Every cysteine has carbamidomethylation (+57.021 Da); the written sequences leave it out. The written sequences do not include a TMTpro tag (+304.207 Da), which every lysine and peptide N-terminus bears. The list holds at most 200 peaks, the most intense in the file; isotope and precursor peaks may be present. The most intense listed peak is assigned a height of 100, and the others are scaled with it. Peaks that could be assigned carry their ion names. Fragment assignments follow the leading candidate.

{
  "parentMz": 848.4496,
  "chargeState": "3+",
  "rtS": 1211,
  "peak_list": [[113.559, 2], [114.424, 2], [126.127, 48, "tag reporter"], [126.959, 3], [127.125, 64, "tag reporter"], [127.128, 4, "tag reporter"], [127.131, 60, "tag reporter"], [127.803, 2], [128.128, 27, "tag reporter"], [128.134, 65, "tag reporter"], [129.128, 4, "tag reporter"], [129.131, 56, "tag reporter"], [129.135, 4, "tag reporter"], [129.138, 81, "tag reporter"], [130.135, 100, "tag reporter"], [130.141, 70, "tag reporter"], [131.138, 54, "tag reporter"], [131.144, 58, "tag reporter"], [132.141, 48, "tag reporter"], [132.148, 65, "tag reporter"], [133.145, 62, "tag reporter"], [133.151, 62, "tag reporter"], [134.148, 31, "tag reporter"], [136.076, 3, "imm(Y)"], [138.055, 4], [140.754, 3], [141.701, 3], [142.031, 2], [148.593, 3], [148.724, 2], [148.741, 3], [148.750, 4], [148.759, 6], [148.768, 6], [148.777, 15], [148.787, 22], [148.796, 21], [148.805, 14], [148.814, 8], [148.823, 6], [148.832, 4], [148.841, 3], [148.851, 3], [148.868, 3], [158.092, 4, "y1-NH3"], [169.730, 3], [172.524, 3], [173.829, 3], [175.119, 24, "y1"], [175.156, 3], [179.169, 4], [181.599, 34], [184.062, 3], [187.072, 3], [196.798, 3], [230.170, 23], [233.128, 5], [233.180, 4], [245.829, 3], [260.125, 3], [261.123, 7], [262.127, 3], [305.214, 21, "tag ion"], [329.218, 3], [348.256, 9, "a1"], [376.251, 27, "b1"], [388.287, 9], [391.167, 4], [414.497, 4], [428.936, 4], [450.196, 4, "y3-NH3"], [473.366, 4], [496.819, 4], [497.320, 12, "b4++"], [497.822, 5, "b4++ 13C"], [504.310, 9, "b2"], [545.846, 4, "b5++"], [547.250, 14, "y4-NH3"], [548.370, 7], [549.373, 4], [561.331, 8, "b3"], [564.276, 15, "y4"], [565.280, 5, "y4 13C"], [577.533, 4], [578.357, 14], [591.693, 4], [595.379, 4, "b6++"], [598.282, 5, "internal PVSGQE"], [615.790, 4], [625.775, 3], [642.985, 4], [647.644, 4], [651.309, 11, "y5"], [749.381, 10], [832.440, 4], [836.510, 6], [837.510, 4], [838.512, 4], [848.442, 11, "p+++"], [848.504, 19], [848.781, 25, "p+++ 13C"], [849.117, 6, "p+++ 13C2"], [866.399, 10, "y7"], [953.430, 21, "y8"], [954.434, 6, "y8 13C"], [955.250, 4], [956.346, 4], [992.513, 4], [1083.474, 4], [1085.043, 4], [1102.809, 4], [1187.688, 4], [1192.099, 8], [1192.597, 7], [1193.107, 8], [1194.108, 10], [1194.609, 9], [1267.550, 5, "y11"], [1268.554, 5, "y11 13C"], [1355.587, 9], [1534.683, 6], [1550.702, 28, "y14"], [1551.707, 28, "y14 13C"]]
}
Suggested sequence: AQGKPVSGQESSQSPYER (firm, 99%)
Chemical formula: C96[13C]14H177N27[15N]4O37; Theoretical neutral mass: 2542.3273 Da; Bond coverage: 12 of 17; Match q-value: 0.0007; Order taken from the database: G8-E10, S12-Q13, P15-E17

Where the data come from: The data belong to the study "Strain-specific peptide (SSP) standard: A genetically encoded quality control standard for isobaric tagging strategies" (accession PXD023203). Sample: Mus musculus. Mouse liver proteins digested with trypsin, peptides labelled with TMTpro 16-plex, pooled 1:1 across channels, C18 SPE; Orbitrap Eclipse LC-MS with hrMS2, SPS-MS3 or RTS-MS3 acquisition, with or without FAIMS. Digestion of the proteins employed trypsin. Mass spectrometer: Orbitrap Eclipse. Fragmentation method: HCD.